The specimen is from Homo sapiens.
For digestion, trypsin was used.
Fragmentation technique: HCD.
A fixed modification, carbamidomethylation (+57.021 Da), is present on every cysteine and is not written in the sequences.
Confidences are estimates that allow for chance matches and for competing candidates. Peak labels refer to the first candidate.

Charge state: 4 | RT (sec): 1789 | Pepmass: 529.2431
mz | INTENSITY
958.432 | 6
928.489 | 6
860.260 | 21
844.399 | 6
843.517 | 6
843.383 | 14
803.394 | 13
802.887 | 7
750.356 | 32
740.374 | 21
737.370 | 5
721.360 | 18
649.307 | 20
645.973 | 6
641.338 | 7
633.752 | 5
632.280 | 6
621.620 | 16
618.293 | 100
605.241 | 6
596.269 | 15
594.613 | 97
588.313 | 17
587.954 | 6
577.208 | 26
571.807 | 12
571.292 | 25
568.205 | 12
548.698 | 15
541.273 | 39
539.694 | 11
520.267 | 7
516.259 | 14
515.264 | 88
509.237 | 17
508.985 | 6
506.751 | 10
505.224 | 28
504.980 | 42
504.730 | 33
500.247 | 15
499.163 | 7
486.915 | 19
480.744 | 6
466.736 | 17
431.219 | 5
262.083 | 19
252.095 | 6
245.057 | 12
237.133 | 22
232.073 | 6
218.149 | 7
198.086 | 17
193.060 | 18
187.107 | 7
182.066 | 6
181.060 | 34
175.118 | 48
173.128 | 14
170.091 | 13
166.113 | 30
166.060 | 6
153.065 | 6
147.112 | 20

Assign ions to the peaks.
y1: 175.118
y2 2+: 166.113
y5: 588.313
y7 2+: 431.219
y8 2+: 466.736
y9 2+: 515.264
y10 2+: 571.807
y12 3+: 486.915
y13 3+: 541.273
y14 3+: 594.613
y15 3+: 618.293
b2: 262.083
y5-NH3: 571.292
y7-NH3: 844.399
y9-NH3 2+: 506.751
y11-NH3 2+: 641.338
y12-NH3 2+: 721.360
y13-NH3 2+: 802.887
b2-CH4SO: 198.086
b2-NH3: 245.057
internal AC: 232.073

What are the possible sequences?
NM[+15.9949]ACYCRIPACIAGERR (firm, 99%)

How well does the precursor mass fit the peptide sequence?
The error is -0.2 ppm, given a calculated m/z of 529.2432.

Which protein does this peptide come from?
Neutrophil defensin 1 (DEFA1, P59665), residues 63 to 79.

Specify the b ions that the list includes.
b2.

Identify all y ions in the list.
y1, y2, y5, y7, y8, y9, y10, y12, y13, y14 and y15.